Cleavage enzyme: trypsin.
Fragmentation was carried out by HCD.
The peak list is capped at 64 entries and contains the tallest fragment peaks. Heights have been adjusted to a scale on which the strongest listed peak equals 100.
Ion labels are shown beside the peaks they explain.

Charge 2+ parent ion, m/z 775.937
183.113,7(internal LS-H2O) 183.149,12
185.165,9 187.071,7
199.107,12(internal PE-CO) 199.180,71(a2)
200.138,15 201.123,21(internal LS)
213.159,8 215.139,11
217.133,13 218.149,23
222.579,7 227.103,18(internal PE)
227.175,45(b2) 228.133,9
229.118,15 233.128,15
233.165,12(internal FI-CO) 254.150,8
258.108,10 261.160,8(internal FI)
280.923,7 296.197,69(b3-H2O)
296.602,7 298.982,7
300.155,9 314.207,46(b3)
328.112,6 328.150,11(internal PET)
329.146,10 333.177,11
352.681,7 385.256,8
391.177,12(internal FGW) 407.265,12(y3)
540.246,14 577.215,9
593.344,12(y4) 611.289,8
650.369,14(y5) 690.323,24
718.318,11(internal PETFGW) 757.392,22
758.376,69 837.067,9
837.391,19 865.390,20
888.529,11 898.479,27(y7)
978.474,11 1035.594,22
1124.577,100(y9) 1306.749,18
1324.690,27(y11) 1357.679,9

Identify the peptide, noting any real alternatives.
LLSLPETFGWFIK (prob. 0.99)

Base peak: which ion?
It is y9 at m/z 1124.577: the last 9 residues (PETFGWFIK), charge 1+.

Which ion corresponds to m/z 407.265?
m/z 407.265: y3, the last 3 residues (FIK), charge 1+.

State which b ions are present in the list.
b2 and b3.